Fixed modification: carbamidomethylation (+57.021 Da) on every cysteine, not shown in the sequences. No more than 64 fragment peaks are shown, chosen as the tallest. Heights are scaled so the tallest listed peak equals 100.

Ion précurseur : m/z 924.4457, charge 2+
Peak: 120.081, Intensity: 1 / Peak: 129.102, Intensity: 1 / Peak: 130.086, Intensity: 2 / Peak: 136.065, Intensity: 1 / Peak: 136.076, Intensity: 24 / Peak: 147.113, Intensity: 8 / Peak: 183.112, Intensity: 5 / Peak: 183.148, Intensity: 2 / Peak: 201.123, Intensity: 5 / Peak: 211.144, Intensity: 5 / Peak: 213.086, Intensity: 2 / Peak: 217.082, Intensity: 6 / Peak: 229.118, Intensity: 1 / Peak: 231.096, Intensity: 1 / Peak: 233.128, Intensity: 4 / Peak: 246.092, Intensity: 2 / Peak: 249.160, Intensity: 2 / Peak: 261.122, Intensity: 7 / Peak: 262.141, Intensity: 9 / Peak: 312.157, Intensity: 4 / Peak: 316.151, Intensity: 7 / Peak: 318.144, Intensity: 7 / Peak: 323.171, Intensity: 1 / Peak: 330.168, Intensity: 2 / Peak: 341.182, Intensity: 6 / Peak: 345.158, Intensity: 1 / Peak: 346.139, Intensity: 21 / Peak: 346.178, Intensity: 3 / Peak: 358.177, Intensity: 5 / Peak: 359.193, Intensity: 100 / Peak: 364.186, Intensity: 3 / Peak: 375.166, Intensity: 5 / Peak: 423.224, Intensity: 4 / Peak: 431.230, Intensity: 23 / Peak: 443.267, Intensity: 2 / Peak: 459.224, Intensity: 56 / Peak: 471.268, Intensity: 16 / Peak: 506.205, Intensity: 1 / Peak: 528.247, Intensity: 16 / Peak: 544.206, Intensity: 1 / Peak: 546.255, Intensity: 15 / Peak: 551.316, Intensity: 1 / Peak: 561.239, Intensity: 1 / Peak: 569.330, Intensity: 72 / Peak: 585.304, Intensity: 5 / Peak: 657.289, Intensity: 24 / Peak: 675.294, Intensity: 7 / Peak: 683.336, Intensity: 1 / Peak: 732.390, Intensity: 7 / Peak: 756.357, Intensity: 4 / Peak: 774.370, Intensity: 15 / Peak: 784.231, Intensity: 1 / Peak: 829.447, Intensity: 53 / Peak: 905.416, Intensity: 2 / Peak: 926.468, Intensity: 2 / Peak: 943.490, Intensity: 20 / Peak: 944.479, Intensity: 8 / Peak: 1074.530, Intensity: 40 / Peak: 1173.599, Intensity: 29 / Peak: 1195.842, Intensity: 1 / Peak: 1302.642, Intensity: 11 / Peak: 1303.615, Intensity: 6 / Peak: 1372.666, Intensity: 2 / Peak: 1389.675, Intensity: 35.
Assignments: 129.10 y1-H2O | 130.09 y1-NH3 | 136.08 imm Y | 147.11 y1 | 183.11 internal-LS-H2O | 183.15 internal-PL-CO | 201.12 internal-LS | 211.14 internal-PL | 213.09 internal-PD | 217.08 internal-SE | 229.12 internal-EV | 233.13 internal-PY-CO | 246.09 internal-MN | 261.12 internal-PY | 262.14 y2 | 312.16 internal-LSE-H2O | 316.15 internal-SEV | 318.14 a3 | 330.17 internal-LSE | 341.18 y3-H2O | 345.16 internal-VMN | 346.14 b3 | 346.18 internal-YLS-H2O | 358.18 internal-PYP | 359.19 y3 | 364.19 internal-YLS | 375.17 internal-NPY | 423.22 internal-PLPD | 431.23 a4 | 459.22 b4 | 506.21 internal-MNPY | 528.25 b5-H2O | 546.26 b5 | 551.32 y5-H2O | 569.33 y5 | 657.29 b6-H2O | 675.29 b6 | 732.39 y6 | 756.36 b7-H2O | 774.37 b7 | 829.45 y7 | 905.42 b8 | 926.47 y8-NH3 | 943.49 y8 | 1074.53 y9 | 1173.60 y10 | 1302.64 y11 | 1389.68 y12
Best match: (pyro)-QAYLSEVMNPYPLPDK
P(correct): 0.99
Alternatives: n/a
Modified residues: cyclisation to pyroglutamate on the N-terminus; Chemical formula: C85H126N18O26S; Theoretical neutral mass: 1846.8811 Da; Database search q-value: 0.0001; Observed mass: 1846.877 Da; Residues the ladder does not order: Q1-Y3, P12-L13

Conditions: Species in the dataset: Spodoptera frugiperda and Trichoplusia ni. Conditions of this sample: strain: High Five; material: cells; extract: tryptic peptides, high pH reversed-phase prefractionated; method: MaxQuant Andromeda peak list, HCD FTMS. The peptides result from digestion with trypsin. Charge deconvolution was applied to those fragments whose charge was readable.